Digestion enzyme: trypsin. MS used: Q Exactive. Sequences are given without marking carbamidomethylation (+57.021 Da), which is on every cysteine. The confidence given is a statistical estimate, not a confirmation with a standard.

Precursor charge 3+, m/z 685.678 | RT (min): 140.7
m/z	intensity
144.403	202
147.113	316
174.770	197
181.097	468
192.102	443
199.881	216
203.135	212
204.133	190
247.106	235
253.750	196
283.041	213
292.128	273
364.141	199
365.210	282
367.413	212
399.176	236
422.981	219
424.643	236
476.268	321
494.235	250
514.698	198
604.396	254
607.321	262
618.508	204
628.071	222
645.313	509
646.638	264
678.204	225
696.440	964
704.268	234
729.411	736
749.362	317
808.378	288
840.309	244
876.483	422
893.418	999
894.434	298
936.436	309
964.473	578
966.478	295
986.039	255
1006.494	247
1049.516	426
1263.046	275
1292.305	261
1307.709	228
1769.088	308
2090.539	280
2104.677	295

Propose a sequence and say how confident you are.
NFHVFYQLLSGASDDTLK - 0.99

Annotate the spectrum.
147.113	y1
399.176	b3
476.268	y4
645.313	b5
749.362	y7
808.378	b6
893.418	y9
936.436	b7
1006.494	y10
1049.516	b8

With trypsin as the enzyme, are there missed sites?
The peptide contains none.